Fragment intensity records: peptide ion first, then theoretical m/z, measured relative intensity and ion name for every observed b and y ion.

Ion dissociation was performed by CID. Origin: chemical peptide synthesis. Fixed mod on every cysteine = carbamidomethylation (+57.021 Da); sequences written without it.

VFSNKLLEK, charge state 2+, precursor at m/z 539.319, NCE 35
BEGIN PEAKS
247.144 <17> = b(2)
276.155 <7> = y(2)
334.176 <2> = b(3)
389.239 <11> = y(3)
416.250 <46> = y(7)²⁺
489.785 <80> = y(8)²⁺
502.324 <15> = y(4)
576.314 <2> = b(5)
630.419 <7> = y(5)
689.398 <7> = b(6)
744.461 <11> = y(6)
802.482 <13> = b(7)
831.493 <100> = y(7)
931.525 <24> = b(8)
978.562 <7> = y(8)
END PEAKS

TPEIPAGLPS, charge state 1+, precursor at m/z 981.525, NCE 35
BEGIN PEAKS
441.234 <3> = b(4)
538.287 <1> = b(5)
541.298 <32> = y(6)
609.324 <3> = b(6)
654.382 <4> = y(7)
666.346 <6> = b(7)
779.430 <100> = b(8)
876.483 <4> = b(9)
880.477 <2> = y(9)
END PEAKS

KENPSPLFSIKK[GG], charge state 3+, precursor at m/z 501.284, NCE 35
BEGIN PEAKS
235.124 <3> = b(4)²⁺
251.671 <2> = y(3)²⁺
258.145 <2> = b(2)
261.156 <20> = y(1)
278.640 <11> = b(5)²⁺
295.187 <13> = y(4)²⁺
327.166 <35> = b(6)²⁺
368.721 <67> = y(5)²⁺
372.188 <9> = b(3)
383.708 <22> = b(7)²⁺
389.251 <30> = y(2)
457.243 <52> = b(8)²⁺
469.241 <4> = b(4)
473.790 <90> = y(7)²⁺
517.306 <1> = y(8)²⁺
556.273 <56> = b(5)
557.301 <21> = b(10)²⁺
565.832 <6> = y(9)²⁺
589.367 <100> = y(4)
621.348 <5> = b(11)²⁺
622.854 <5> = y(10)²⁺
653.325 <3> = b(6)
687.375 <11> = y(11)²⁺
736.435 <79> = y(5)
766.409 <85> = b(7)
849.519 <5> = y(6)
913.478 <8> = b(8)
946.572 <9> = y(7)
1000.510 <1> = b(9)
1113.594 <3> = b(10)
END PEAKS

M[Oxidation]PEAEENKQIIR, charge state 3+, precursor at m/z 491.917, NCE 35
BEGIN PEAKS
175.119 <2> = y(1)
201.147 <3> = y(3)²⁺
245.095 <14> = b(2)
265.176 <4> = y(4)²⁺
288.203 <4> = y(2)
329.224 <8> = y(5)²⁺
374.138 <13> = b(3)
386.245 <55> = y(6)²⁺
401.287 <5> = y(3)
445.175 <9> = b(4)
450.767 <100> = y(7)²⁺
473.203 <31> = b(8)²⁺
515.288 <33> = y(8)²⁺
529.346 <49> = y(4)
537.232 <3> = b(9)²⁺
550.807 <54> = y(9)²⁺
574.218 <19> = b(5)
593.774 <4> = b(10)²⁺
615.328 <90> = y(10)²⁺
650.316 <1> = b(11)²⁺
657.441 <7> = y(5)
663.854 <96> = y(11)²⁺
703.260 <17> = b(6)
771.484 <3> = y(6)
817.303 <3> = b(7)
945.398 <9> = b(8)
END PEAKS

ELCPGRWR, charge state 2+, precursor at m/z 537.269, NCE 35
BEGIN PEAKS
175.119 <6> = y(1)
243.134 <1> = b(2)
336.190 <17> = y(5)²⁺
357.174 <1> = b(6)²⁺
361.198 <9> = y(2)
403.165 <4> = b(3)
416.206 <19> = y(6)²⁺
472.748 <100> = y(7)²⁺
500.217 <2> = b(4)
517.299 <2> = y(3)
557.239 <5> = b(5)
574.321 <1> = y(4)
671.374 <17> = y(5)
713.340 <6> = b(6)
831.404 <2> = y(6)
899.419 <7> = b(7)
END PEAKS

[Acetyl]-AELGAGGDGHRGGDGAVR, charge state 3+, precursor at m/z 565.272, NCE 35
BEGIN PEAKS
243.098 <9> = b(2)
356.182 <8> = b(3)
394.212 <1> = y(8)²⁺
402.246 <3> = y(4)
413.203 <13> = b(4)
462.742 <1> = y(9)²⁺
484.240 <17> = b(5)
491.252 <11> = y(10)²⁺
532.249 <2> = b(11)²⁺
541.262 <2> = b(6)
548.766 <6> = y(11)²⁺
577.276 <8> = y(12)²⁺
605.787 <33> = y(13)²⁺
631.316 <2> = y(7)
641.306 <26> = y(14)²⁺
646.784 <3> = b(14)²⁺
669.817 <100> = y(15)²⁺
726.359 <13> = y(16)²⁺
790.880 <3> = y(17)²⁺
END PEAKS

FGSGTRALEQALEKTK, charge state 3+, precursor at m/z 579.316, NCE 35
BEGIN PEAKS
205.097 <8> = b(2)
248.160 <3> = y(2)
292.129 <3> = b(3)
303.653 <2> = b(6)²⁺
309.695 <2> = y(5)²⁺
339.172 <2> = b(7)²⁺
345.213 <4> = y(6)²⁺
349.151 <5> = b(4)
376.255 <9> = y(3)
395.714 <3> = b(8)²⁺
409.243 <5> = y(7)²⁺
450.198 <5> = b(5)
460.235 <5> = b(9)²⁺
473.764 <7> = y(8)²⁺
505.298 <39> = y(4)
524.265 <19> = b(10)²⁺
530.306 <14> = y(9)²⁺
559.783 <18> = b(11)²⁺
565.824 <3> = y(10)²⁺
606.299 <4> = b(6)
616.325 <6> = b(12)²⁺
618.382 <30> = y(5)
643.875 <7> = y(11)²⁺
677.337 <7> = b(7)
680.846 <6> = b(13)²⁺
689.419 <26> = y(6)
694.399 <10> = y(12)²⁺
722.910 <34> = y(13)²⁺
744.894 <8> = b(14)²⁺
766.426 <100> = y(14)²⁺
790.421 <9> = b(8)
795.418 <91> = b(15)²⁺
817.478 <11> = y(7)
919.463 <11> = b(9)
946.520 <6> = y(8)
1047.522 <3> = b(10)
1118.559 <4> = b(11)
END PEAKS

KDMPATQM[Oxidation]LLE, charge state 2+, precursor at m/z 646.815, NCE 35
BEGIN PEAKS
244.129 <2> = b(2)
261.145 <13> = y(2)
374.229 <4> = y(3)
375.170 <18> = b(3)
460.204 <3> = b(8)²⁺
472.222 <2> = b(4)
516.746 <25> = b(9)²⁺
521.264 <6> = y(4)
543.260 <8> = b(5)
573.288 <100> = b(10)²⁺
750.370 <6> = y(6)
772.366 <9> = b(7)
821.407 <1> = y(7)
918.460 <26> = y(8)
919.401 <20> = b(8)
1032.485 <33> = b(9)
1049.501 <2> = y(9)
1145.569 <11> = b(10)
END PEAKS

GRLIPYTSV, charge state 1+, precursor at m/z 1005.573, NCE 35
BEGIN PEAKS
327.214 <8> = b(3)
440.298 <35> = b(4)
566.282 <100> = y(5)
679.366 <8> = y(6)
700.414 <12> = b(6)
801.462 <15> = b(7)
888.494 <42> = b(8)
END PEAKS

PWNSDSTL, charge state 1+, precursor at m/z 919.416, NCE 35
BEGIN PEAKS
284.139 <14> = b(2)
398.182 <30> = b(3)
435.209 <1> = y(4)
485.214 <18> = b(4)
600.241 <100> = b(5)
636.284 <15> = y(6)
687.273 <22> = b(6)
788.321 <22> = b(7)
822.363 <6> = y(7)
END PEAKS

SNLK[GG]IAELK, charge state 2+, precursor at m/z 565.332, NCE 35
BEGIN PEAKS
202.082 <24> = b(2)
260.197 <54> = y(2)
287.184 <3> = y(5)²⁺
315.166 <12> = b(3)
371.216 <27> = b(6)²⁺
389.239 <31> = y(3)
408.253 <4> = y(6)²⁺
435.738 <1> = b(7)²⁺
460.277 <66> = y(4)
464.795 <80> = y(7)²⁺
492.280 <3> = b(8)²⁺
521.816 <8> = y(8)²⁺
557.304 <100> = b(4)
573.361 <73> = y(5)
670.388 <29> = b(5)
741.425 <28> = b(6)
815.499 <66> = y(6)
870.468 <38> = b(7)
928.583 <32> = y(7)
983.552 <25> = b(8)
END PEAKS

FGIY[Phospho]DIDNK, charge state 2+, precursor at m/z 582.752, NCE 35
BEGIN PEAKS
205.097 <10> = b(2)
245.137 <1> = y(4)²⁺
261.156 <54> = y(2)
302.650 <1> = y(5)²⁺
318.181 <7> = b(3)
376.183 <18> = y(3)
480.707 <89> = y(7)²⁺
489.267 <40> = y(4)
509.218 <31> = y(8)²⁺
561.211 <26> = b(4)
604.294 <20> = y(5)
676.238 <41> = b(5)
789.322 <14> = b(6)
847.323 <100> = y(6)
904.349 <67> = b(7)
960.407 <21> = y(7)
1017.429 <29> = y(8)
1018.392 <15> = b(8)
END PEAKS

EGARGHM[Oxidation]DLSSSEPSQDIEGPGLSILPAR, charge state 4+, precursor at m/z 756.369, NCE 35
BEGIN PEAKS
258.108 <1> = b(3)
343.209 <44> = y(3)
385.250 <3> = y(7)²⁺
456.293 <65> = y(4)
462.287 <24> = y(9)²⁺
490.798 <25> = y(10)²⁺
492.222 <8> = b(9)²⁺
535.738 <4> = b(10)²⁺
555.319 <8> = y(11)²⁺
562.578 <3> = b(16)³⁺
569.377 <35> = y(5)
579.254 <1> = b(11)²⁺
600.920 <23> = b(17)³⁺
608.290 <9> = b(6)
611.861 <5> = y(12)²⁺
622.770 <5> = b(12)²⁺
638.615 <20> = b(18)³⁺
656.409 <71> = y(6)
681.629 <15> = b(19)³⁺
687.291 <42> = b(13)²⁺
700.636 <32> = b(20)³⁺
733.404 <13> = y(14)²⁺
735.818 <22> = b(14)²⁺
769.493 <9> = y(7)
776.920 <4> = y(15)²⁺
779.334 <5> = b(15)²⁺
789.689 <100> = b(23)³⁺
818.699 <37> = b(24)³⁺
825.446 <8> = y(16)²⁺
826.515 <8> = y(8)
843.363 <9> = b(16)²⁺
851.415 <37> = y(24)³⁺
856.394 <38> = b(25)³⁺
870.352 <5> = b(8)
889.968 <5> = y(17)²⁺
894.089 <99> = b(26)³⁺
900.876 <39> = b(17)²⁺
922.456 <4> = y(26)³⁺
923.567 <20> = y(9)
926.440 <8> = b(27)³⁺
933.484 <4> = y(18)²⁺
946.135 <4> = y(27)³⁺
950.119 <8> = b(28)³⁺
957.418 <25> = b(18)²⁺
965.142 <4> = y(28)³⁺
977.000 <6> = y(19)²⁺
980.589 <20> = y(10)
983.436 <3> = b(9)
1020.516 <4> = y(20)²⁺
1021.940 <47> = b(19)²⁺
1050.450 <53> = b(20)²⁺
1070.468 <1> = b(10)
1109.631 <10> = y(11)
1127.487 <30> = b(22)²⁺
1184.030 <8> = b(23)²⁺
1227.546 <6> = b(24)²⁺
1276.619 <3> = y(24)²⁺
1284.088 <11> = b(25)²⁺
END PEAKS

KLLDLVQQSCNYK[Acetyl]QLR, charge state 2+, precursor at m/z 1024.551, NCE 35
BEGIN PEAKS
355.270 <4> = b(3)
416.262 <8> = y(3)
470.297 <16> = b(4)
555.772 <4> = y(8)²⁺
583.381 <8> = b(5)
586.367 <15> = y(4)
682.450 <26> = b(6)
683.830 <4> = y(10)²⁺
749.430 <13> = y(5)
789.906 <2> = y(12)²⁺
810.508 <16> = b(7)
863.473 <13> = y(6)
903.962 <4> = y(14)²⁺
938.567 <21> = b(8)
960.504 <4> = y(15)²⁺
1110.536 <75> = y(8)
1185.630 <5> = b(10)
1238.595 <60> = y(9)
1299.673 <7> = b(11)
1366.653 <100> = y(10)
1462.736 <10> = b(12)
1465.722 <37> = y(11)
1578.806 <43> = y(12)
1632.841 <10> = b(13)
1693.833 <15> = y(13)
1760.900 <6> = b(14)
1806.917 <3> = y(14)
1873.984 <9> = b(15)
1920.001 <1> = y(15)
END PEAKS